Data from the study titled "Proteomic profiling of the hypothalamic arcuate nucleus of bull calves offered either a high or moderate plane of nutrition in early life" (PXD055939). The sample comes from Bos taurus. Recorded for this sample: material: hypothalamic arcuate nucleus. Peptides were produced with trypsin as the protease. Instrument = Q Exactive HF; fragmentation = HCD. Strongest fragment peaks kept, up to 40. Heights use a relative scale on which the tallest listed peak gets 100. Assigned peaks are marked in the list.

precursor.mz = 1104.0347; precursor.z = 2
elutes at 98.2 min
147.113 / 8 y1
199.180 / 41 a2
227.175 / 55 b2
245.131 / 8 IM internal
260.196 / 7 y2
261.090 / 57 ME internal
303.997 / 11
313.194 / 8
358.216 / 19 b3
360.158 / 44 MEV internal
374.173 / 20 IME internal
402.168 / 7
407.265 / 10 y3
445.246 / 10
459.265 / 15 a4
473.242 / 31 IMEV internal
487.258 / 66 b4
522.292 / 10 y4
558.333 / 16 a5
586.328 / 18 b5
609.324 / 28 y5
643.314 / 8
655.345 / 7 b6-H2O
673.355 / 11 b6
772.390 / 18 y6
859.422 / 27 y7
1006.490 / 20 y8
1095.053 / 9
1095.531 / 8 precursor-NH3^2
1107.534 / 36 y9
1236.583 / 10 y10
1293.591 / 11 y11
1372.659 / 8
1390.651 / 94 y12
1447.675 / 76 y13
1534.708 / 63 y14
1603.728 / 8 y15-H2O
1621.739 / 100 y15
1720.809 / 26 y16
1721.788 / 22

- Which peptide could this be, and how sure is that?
  LIMEVSSGPGETFSYSDFLK
How sure: high

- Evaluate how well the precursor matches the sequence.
  +2.0 ppm, based on a calculated m/z of 1104.0325.

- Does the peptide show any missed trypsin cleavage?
  No, none.

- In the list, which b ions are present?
  b2, b3, b4, b5 and b6.

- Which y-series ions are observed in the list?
  y1, y2, y3, y4, y5, y6, y7, y8, y9, y10, y11, y12, y13, y14, y15 and y16.